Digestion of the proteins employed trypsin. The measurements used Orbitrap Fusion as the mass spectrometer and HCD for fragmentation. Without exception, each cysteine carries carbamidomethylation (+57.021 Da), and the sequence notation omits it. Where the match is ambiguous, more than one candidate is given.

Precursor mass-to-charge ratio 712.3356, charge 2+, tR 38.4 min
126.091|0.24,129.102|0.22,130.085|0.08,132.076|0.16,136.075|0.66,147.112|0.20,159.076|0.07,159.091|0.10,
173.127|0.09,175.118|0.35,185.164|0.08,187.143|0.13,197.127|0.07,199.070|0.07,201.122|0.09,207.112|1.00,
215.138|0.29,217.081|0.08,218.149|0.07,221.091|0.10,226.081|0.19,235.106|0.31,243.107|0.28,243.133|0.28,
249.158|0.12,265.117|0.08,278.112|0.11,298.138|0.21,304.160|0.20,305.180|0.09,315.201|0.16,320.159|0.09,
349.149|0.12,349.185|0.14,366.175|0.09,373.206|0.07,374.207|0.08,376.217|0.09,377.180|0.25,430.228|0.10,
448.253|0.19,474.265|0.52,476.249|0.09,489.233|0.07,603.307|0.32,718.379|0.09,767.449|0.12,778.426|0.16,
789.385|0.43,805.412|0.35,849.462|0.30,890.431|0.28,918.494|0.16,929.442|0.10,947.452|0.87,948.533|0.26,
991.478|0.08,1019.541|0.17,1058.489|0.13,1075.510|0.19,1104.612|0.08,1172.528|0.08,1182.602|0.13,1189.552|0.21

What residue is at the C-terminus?
R, arginine.

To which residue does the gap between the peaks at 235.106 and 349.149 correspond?
The two peaks differ by 114.043; this matches asparagine (N), residue mass 114.043.

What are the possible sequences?
SFNQGTWEGIER
ID confidence: 0.99
Alternative assignments: none

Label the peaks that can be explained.
ion	m/z
internal GT	159.076
imm W	159.091
y1	175.118
a2	207.112
internal IE-CO	215.138
b2	235.106
internal NQ	243.107
internal IE	243.133
y2	304.160
b3	349.149
y4	474.265
y5	603.307
y6	789.385
y7	890.431
y8-H2O	929.442
y8	947.452
y9-NH3	1058.489
y9	1075.510
y10-NH3	1172.528
y10	1189.552

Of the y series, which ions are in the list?
y1, y2, y4, y5, y6, y7, y8, y9 and y10.

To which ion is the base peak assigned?
The ion observed at m/z 207.112 is a2. It represents the first 2 residues (SF), charge 1+, minus CO.